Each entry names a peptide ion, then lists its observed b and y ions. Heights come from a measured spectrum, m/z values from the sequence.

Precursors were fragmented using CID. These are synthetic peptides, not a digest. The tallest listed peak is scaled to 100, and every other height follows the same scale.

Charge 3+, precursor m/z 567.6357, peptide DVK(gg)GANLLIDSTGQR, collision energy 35
#1 175.119 (4) <y1>
#2 215.103 (7) <b2>
#3 229.124 (4) <b3++>
#4 257.635 (3) <b4++>
#5 274.643 (1) <y5++>
#6 303.178 (8) <y2>
#7 332.156 (3) <y6++>
#8 360.199 (58) <y3>
#9 388.698 (33) <y7++>
#10 406.717 (23) <b7++>
#11 445.241 (18) <y8++>
#12 457.241 (16) <b3>
#13 461.247 (26) <y4>
#14 463.259 (84) <b8++>
#15 501.783 (4) <y9++>
#16 514.262 (6) <b4>
#17 519.801 (73) <b9++>
#18 548.279 (63) <y5>
#19 558.804 (43) <y10++>
#20 577.314 (9) <b10++>
#21 585.299 (7) <b5>
#22 594.323 (3) <y11++>
#23 620.830 (24) <b11++>
#24 622.833 (12) <y12++>
#25 663.306 (100) <y6>
#26 671.354 (47) <b12++>
#27 699.342 (6) <b6>
#28 699.865 (13) <b13++>
#29 743.902 (40) <y13++>
#30 763.894 (16) <b14++>
#31 776.390 (83) <y7>
#32 793.436 (7) <y14++>
#33 812.426 (26) <b7>
#34 889.474 (4) <y8>
#35 925.510 (30) <b8>
#36 1038.594 (3) <b9>

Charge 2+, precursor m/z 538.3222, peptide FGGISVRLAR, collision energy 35
#1 175.119 (38) <y1>
#2 205.097 (24) <b2>
#3 246.156 (19) <y2>
#4 262.119 (55) <b3>
#5 307.708 (5) <y5++>
#6 351.224 (10) <y6++>
#7 359.240 (24) <y3>
#8 375.203 (7) <b4>
#9 407.767 (7) <y7++>
#10 415.748 (7) <b8++>
#11 436.277 (14) <y8++>
#12 451.266 (10) <b9++>
#13 462.235 (7) <b5>
#14 464.788 (36) <y9++>
#15 515.341 (12) <y4>
#16 614.410 (7) <y5>
#17 701.442 (17) <y6>
#18 717.404 (19) <b7>
#19 814.526 (19) <y7>
#20 830.488 (14) <b8>
#21 901.525 (100) <b9>
#22 928.569 (5) <y9>

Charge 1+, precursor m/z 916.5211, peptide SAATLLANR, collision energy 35
#1 289.162 (29) <y2>
#2 331.161 (23) <b4>
#3 360.199 (34) <y3>
#4 444.245 (91) <b5>
#5 473.283 (66) <y4>
#6 557.329 (100) <b6>
#7 586.367 (71) <y5>
#8 628.366 (57) <b7>
#9 687.415 (63) <y6>
#10 742.409 (20) <b8>
#11 758.452 (49) <y7>
#12 829.489 (14) <y8>

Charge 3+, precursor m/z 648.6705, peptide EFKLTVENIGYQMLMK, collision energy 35
#1 261.643 (1) <y4++>
#2 278.153 (7) <y2>
#3 325.672 (1) <y5++>
#4 391.237 (4) <y3>
#5 405.213 (2) <b3>
#6 407.204 (5) <y6++>
#7 435.714 (9) <y7++>
#8 481.253 (5) <b8++>
#9 492.256 (6) <y8++>
#10 518.297 (2) <b4>
#11 522.278 (8) <y4>
#12 537.795 (33) <b9++>
#13 549.278 (10) <y9++>
#14 566.306 (9) <b10++>
#15 613.799 (6) <y10++>
#16 619.345 (5) <b5>
#17 663.333 (3) <y11++>
#18 711.867 (3) <b12++>
#19 713.857 (1) <y12++>
#20 718.413 (2) <b6>
#21 770.399 (2) <y13++>
#22 777.387 (5) <b13++>
#23 813.400 (25) <y6>
#24 834.447 (15) <y14++>
#25 847.456 (4) <b7>
#26 870.421 (100) <y7>
#27 899.449 (18) <b15++>
#28 907.981 (2) <y15++>
#29 961.499 (10) <b8>
#30 983.505 (3) <y8>
#31 1074.583 (1) <b9>
#32 1097.548 (3) <y9>
#33 1131.604 (2) <b10>

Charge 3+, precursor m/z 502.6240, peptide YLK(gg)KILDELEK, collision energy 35
#1 147.113 (2) <y1>
#2 260.150 (3) <b3++>
#3 276.155 (2) <y2>
#4 277.155 (9) <b2>
#5 324.197 (2) <b4++>
#6 373.700 (3) <y6++>
#7 380.739 (19) <b5++>
#8 389.239 (6) <y3>
#9 430.242 (3) <y7++>
#10 437.281 (100) <b6++>
#11 494.795 (14) <b7++>
#12 518.282 (7) <y4>
#13 519.293 (2) <b3>
#14 559.316 (5) <b8++>
#15 615.858 (30) <b9++>
#16 633.309 (31) <y5>
#17 647.388 (6) <b4>
#18 671.901 (7) <y10++>
#19 680.380 (9) <b10++>
#20 746.393 (21) <y6>
#21 760.472 (62) <b5>
#22 859.477 (1) <y7>
#23 873.556 (38) <b6>

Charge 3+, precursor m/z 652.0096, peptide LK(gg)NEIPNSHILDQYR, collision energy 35
#1 338.182 (2) <y2>
#2 356.229 (11) <b2>
#3 356.703 (9) <b5++>
#4 466.241 (19) <y3>
#5 470.272 (4) <b3>
#6 472.751 (3) <y7++>
#7 516.267 (5) <y8++>
#8 573.289 (4) <y9++>
#9 574.296 (8) <b9++>
#10 581.268 (12) <y4>
#11 599.315 (10) <b4>
#12 621.815 (87) <y10++>
#13 630.838 (18) <b10++>
#14 678.357 (23) <y11++>
#15 687.380 (3) <b11++>
#16 694.352 (27) <y5>
#17 712.399 (17) <b5>
#18 742.878 (11) <y12++>
#19 744.894 (12) <b12++>
#20 799.900 (100) <y13++>
#21 807.436 (13) <y6>
#22 809.452 (2) <b6>
#23 890.455 (3) <b14++>
#24 920.969 (4) <y14++>
#25 923.495 (1) <b7>
#26 944.495 (4) <y7>
#27 1010.527 (2) <b8>
#28 1031.527 (1) <y8>
#29 1242.623 (10) <y10>

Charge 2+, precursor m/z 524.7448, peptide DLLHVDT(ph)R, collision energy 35
#1 175.119 (16) <y1>
#2 229.118 (29) <b2>
#3 285.618 (1) <y4++>
#4 289.668 (3) <b5++>
#5 342.202 (12) <b3>
#6 347.182 (1) <b6++>
#7 354.147 (33) <y5++>
#8 356.133 (27) <y2>
#9 410.689 (30) <y6++>
#10 437.689 (2) <b7++>
#11 467.231 (100) <y7++>
#12 471.160 (17) <y3>
#13 479.261 (46) <b4>
#14 570.228 (26) <y4>
#15 578.330 (21) <b5>
#16 693.357 (70) <b6>
#17 707.287 (34) <y5>
#18 820.371 (10) <y6>
#19 874.371 (4) <b7>

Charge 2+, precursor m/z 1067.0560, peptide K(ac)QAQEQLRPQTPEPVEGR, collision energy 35
#1 299.171 (1) <b2>
#2 370.208 (3) <b3>
#3 460.251 (1) <y4>
#4 498.267 (3) <b4>
#5 557.304 (70) <y5>
#6 627.310 (4) <b5>
#7 689.875 (3) <y12++>
#8 724.386 (2) <b12++>
#9 753.905 (32) <y13++>
#10 755.368 (4) <b6>
#11 783.400 (30) <y7>
#12 788.908 (2) <b13++>
#13 818.426 (6) <y14++>
#14 868.452 (5) <b7>
#15 882.455 (6) <y15++>
#16 884.447 (9) <y8>
#17 917.974 (13) <y16++>
#18 982.003 (7) <y17++>
#19 1012.506 (2) <y9>
#20 1024.553 (59) <b8>
#21 1109.559 (100) <y10>
#22 1121.606 (3) <b9>
#23 1249.665 (11) <b10>
#24 1265.660 (2) <y11>
#25 1350.712 (17) <b11>
#26 1378.744 (3) <y12>
#27 1447.765 (6) <b12>
#28 1506.802 (2) <y13>
#29 1576.808 (89) <b13>
#30 1772.929 (5) <b15>
#31 1901.972 (35) <b16>
#32 1958.993 (9) <b17>

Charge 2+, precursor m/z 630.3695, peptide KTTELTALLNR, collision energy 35
#1 230.150 (7) <b2>
#2 287.166 (1) <b5++>
#3 289.162 (9) <y2>
#4 331.198 (2) <b3>
#5 344.211 (3) <y6++>
#6 402.246 (24) <y3>
#7 460.240 (7) <b4>
#8 515.330 (30) <y4>
#9 573.324 (18) <b5>
#10 586.367 (45) <y5>
#11 674.372 (10) <b6>
#12 687.415 (100) <y6>
#13 745.409 (10) <b7>
#14 800.499 (59) <y7>
#15 858.493 (14) <b8>
#16 929.541 (30) <y8>
#17 971.577 (9) <b9>
#18 1030.589 (83) <y9>
#19 1085.620 (4) <b10>
#20 1131.637 (90) <y10>